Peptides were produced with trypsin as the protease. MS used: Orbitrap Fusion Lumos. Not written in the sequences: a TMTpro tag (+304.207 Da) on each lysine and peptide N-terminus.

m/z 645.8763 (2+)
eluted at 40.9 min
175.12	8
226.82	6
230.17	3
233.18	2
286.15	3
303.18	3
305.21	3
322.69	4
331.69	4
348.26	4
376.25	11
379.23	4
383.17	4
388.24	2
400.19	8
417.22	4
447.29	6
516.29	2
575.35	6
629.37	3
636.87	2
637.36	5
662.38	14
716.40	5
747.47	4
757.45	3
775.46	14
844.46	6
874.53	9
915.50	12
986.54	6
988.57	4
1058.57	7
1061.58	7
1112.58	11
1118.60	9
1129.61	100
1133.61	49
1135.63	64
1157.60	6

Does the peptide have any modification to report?
The answer is no.

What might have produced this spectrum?
AAQSLVNQR (0.99)

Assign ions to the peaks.
175.12 y1 | 286.15 y2-NH3 | 303.18 y2 | 305.21 cleaved tag | 348.26 a1 | 376.25 b1 | 400.19 y3-NH3 | 417.22 y3 | 447.29 b2 | 516.29 y4 | 575.35 b3 | 629.37 y5 | 636.87 precursor-H2O++ | 637.36 precursor-NH3++ | 662.38 b4 | 716.40 y6 | 747.47 a5 | 757.45 b5-H2O | 775.46 b5 | 844.46 y7 | 874.53 b6 | 915.50 y8 | 988.57 b7

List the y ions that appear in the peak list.
y1, y2, y3, y4, y5, y6, y7 and y8.

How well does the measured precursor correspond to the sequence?
Error +0.3 ppm vs. calculated m/z 645.8761.

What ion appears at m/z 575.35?
The ion observed at m/z 575.35 is b3. It represents the first 3 residues (AAQ), charge 1+.

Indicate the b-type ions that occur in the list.
b1, b2, b3, b4, b5, b6 and b7.